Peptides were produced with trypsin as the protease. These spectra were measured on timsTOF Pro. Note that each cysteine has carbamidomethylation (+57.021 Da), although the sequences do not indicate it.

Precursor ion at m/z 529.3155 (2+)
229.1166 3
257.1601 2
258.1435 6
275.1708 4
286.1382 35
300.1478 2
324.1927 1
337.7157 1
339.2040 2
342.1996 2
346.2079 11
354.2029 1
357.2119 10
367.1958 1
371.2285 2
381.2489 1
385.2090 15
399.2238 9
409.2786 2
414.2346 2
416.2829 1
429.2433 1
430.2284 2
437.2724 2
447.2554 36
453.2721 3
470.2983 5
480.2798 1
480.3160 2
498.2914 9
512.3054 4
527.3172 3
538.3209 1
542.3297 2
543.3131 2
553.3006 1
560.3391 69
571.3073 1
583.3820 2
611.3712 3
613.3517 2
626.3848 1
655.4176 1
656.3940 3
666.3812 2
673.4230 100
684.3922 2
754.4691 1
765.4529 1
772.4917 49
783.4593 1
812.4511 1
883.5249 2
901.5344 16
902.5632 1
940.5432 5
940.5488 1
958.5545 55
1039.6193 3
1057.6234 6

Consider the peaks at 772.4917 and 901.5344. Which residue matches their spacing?
Measured gap 129.0427 versus residue mass 129.0426: a match to glutamate (E).

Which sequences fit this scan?
VGEVIITAQK (99%)

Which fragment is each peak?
[(275.1708, "y2"), (346.2079, "y3"), (447.2554, "y4"), (560.3391, "y5"), (673.4230, "y6"), (772.4917, "y7"), (901.5344, "y8"), (958.5545, "y9"), (286.1382, "b3"), (385.2090, "b4"), (498.2914, "b5"), (611.3712, "b6"), (783.4593, "b8"), (257.1601, "y2-H2O"), (429.2433, "y4-H2O"), (430.2284, "y4-NH3"), (542.3297, "y5-H2O"), (543.3131, "y5-NH3"), (655.4176, "y6-H2O"), (656.3940, "y6-NH3"), (883.5249, "y8-H2O"), (940.5488, "y9-H2O"), (367.1958, "b4-H2O"), (480.2798, "b5-H2O"), (765.4529, "b8-H2O"), (258.1435, "a3"), (357.2119, "a4"), (470.2983, "a5"), (583.3820, "a6"), (1057.6234, "parent"), (229.1166, "EV internal"), (324.1927, "EVI-H2O internal"), (342.1996, "EVI internal"), (399.2238, "GEVI internal"), (414.2346, "ITAQ internal")]

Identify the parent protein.
TonB-dependent receptor (CCNA_02048, A0A0H3C9P0), residues 38 to 47.

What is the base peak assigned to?
m/z 673.4230 is labelled y6, which refers to the last 6 residues (IITAQK), charge 1+.

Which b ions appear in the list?
b3, b4, b5, b6 and b8.